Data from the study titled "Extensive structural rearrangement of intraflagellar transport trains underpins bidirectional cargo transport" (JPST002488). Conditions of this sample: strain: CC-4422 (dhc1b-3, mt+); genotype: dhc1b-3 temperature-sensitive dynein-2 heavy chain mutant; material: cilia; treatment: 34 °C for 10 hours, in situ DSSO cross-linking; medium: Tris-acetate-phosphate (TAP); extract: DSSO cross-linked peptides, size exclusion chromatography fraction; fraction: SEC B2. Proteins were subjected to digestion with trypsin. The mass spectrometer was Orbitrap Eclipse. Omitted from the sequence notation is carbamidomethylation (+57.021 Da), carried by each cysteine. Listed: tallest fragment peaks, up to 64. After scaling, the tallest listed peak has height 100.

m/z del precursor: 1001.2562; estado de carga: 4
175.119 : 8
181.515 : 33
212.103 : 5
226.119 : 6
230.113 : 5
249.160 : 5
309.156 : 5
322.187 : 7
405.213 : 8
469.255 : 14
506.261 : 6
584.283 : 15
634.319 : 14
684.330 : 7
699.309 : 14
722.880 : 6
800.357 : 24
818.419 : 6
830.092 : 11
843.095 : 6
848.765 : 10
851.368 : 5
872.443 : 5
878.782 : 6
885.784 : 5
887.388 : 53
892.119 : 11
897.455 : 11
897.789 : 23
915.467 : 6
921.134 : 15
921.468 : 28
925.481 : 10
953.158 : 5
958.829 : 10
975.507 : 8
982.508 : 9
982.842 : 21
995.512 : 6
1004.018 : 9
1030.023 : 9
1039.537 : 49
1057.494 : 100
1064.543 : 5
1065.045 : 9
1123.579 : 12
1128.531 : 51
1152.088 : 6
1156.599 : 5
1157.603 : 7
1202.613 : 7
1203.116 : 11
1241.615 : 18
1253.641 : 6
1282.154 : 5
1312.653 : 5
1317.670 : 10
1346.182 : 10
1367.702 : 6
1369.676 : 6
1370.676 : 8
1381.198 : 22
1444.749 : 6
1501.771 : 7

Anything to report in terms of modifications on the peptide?
No, none.

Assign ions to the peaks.
175.119 y1
212.103 internal QT-H2O
226.119 internal QP
230.113 internal QT
249.160 a2
322.187 y2
405.213 b3
469.255 y3
506.261 b4
584.283 y4
634.319 b5
699.309 y5
800.357 y6
887.388 y7
897.455 b27+++
897.789 b27+++ 13C
921.134 b28+++
921.468 b28+++ 13C
925.481 b8
958.829 b29+++
975.507 b17++
982.508 b30+++
982.842 b30+++ 13C
995.512 b18-NH3++
1004.018 b18++
1039.537 b19++
1057.494 y9
1123.579 b21++
1128.531 y10
1152.088 b22++
1202.613 b23++
1203.116 b23++ 13C
1241.615 y11
1312.653 y12
1369.676 y13
1370.676 y13 13C
1381.198 b28++
1501.771 b31++

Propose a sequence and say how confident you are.
1) LYQTQPPPTRHDTVTLTGAPAGTTGAGALAGLSTDDFFR	high, 99%

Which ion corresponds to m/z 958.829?
The ion at m/z 958.829 is b29+++, corresponding to the first 29 residues (LYQTQPPPTRHDTVTLTGAPAGTTGAGAL), charge 3+.

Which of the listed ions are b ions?
b3, b4, b5, b8, b17, b18, b19, b21, b22, b23, b27, b28, b29, b30 and b31.

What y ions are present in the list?
y1, y2, y3, y4, y5, y6, y7, y9, y10, y11, y12 and y13.